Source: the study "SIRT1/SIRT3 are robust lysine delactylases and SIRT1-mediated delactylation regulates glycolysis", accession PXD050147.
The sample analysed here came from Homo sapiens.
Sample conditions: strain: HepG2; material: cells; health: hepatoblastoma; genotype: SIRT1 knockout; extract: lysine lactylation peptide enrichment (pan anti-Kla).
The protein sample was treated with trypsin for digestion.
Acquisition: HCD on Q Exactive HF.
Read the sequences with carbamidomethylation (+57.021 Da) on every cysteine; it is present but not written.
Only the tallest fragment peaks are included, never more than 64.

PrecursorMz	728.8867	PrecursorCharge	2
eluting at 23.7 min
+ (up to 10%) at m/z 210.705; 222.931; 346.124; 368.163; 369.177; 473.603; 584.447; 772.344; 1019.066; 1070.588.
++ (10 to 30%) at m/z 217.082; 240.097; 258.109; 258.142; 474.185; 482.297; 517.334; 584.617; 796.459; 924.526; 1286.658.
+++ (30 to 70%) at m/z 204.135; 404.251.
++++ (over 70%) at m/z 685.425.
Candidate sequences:
- AVSEEQQPALK[Lactyl]GK: medium
Marked peaks: y(2) at 204.135, int. SE at 217.082, int. EQ-H2O at 240.097, int. EQ at 258.109, b(3) at 258.142, int. SEE at 346.124, b(4)-H2O at 369.177, y(3) at 404.251, int. SEEQ at 474.185, int. PALK[Lactyl] at 482.297, y(4) at 517.334, y(6) at 685.425, b(7) at 772.344, y(7)-NH3 at 796.459, y(8)-NH3 at 924.526, y(9) at 1070.588, y(11) at 1286.658